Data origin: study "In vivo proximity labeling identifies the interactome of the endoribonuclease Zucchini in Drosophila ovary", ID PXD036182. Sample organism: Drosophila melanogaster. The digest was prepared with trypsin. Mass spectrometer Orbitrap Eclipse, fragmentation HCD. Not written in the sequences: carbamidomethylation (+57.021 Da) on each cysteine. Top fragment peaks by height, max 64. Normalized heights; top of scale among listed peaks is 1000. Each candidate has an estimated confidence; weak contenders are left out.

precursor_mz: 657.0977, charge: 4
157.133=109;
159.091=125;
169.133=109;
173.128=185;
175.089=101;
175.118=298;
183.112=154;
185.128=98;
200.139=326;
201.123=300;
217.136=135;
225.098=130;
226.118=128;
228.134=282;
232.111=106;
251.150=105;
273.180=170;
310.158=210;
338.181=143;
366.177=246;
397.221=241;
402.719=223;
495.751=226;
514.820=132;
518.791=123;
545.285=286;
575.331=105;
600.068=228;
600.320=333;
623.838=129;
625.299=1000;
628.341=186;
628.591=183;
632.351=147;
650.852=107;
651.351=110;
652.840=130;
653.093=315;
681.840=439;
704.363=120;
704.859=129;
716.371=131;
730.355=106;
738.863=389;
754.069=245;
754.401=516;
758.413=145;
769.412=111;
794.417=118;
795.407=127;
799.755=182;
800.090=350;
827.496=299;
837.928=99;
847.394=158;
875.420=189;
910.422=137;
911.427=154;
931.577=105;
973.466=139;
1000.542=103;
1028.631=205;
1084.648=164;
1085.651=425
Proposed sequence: DLHIRKLCLNICVGESGDRLTR
Match confidence: near certain, 99%
Competing matches: nothing close
Theoretical neutral mass: 2624.3639 Da; Explained intensity: 64%; Backbone bonds with an ion: 14 of 21; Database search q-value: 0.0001; Protein's organism: Drosophila melanogaster; Observed mass: 2624.362 Da
Marked peaks:
175.118	y1
200.139	internal LN-CO
201.123	a2
228.134	internal LN
251.150	internal LH
273.180	y4++
338.181	a3
366.177	b3
402.719	y7++
495.751	y9++
518.791	b8++
545.285	y10++
575.331	b9++
600.068	y20++++
600.320	y20++++ isotope
623.838	b10-NH3++
625.299	y11++
628.341	y21++++
628.591	y21++++ isotope
632.351	b10++
652.840	p-NH3++++
653.093	p-NH3++++ isotope
681.840	y12++
716.371	y18+++
730.355	y13-NH3++
738.863	y13++
754.069	y19+++
754.401	y19+++ isotope
795.407	y14++
799.755	y20+++
800.090	y20+++ isotope
875.420	y15++
973.466	y9-NH3